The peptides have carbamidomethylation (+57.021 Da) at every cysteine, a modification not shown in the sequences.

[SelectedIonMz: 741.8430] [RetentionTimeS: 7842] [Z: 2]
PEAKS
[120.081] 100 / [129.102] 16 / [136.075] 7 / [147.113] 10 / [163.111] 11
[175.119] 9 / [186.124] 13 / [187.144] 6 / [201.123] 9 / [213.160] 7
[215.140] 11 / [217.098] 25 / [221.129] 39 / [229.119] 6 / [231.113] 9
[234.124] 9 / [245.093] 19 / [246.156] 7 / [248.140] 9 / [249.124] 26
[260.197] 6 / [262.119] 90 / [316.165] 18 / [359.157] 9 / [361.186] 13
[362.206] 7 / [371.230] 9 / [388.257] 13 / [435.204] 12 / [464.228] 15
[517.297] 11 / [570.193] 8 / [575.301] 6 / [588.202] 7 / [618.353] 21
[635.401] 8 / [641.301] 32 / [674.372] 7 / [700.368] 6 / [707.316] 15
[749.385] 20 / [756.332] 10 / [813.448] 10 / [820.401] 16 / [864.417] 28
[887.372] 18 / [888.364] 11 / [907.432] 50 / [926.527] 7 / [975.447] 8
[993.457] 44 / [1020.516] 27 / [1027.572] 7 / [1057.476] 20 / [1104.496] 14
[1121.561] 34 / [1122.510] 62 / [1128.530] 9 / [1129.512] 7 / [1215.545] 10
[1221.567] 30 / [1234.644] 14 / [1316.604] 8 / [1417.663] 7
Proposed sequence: FNVEEDMTEQIK [99%]
Elemental formula: C63H99N15O24S | From protein: S-adenosylmethionine-dependent nucleotide dehydratase RSAD2 (RSAD2, Q8WXG1) | Position in protein: 227-238 | Taxon: Homo sapiens | Precursor neutral mass: 1481.671 Da | Residues whose order the peaks leave open: F1-N2
What each peak is:
120.08 imm F
262.12 b2
1122.51 y9
993.46 y8
1221.57 y10
864.42 y7
618.35 y5
749.39 y6
245.09 b2-NH3
129.10 y1-H2O
1104.50 y9-H2O
388.26 y3
361.19 b3
517.30 y4
147.11 y1
201.12 VE-CO internal
359.16 TEQ internal
371.23 y3-NH3
234.12 a2
975.45 y8-H2O
229.12 VE internal
260.20 y2

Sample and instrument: The origin of the sample is Homo sapiens. Sample details: strain: HEK293T; material: cells; genotype: 3x-FLAG-viperin overexpression; treatment: anti-FLAG pull-down; extract: anti-FLAG immunoprecipitation. Protease used: trypsin. Measured on Orbitrap Fusion (HCD).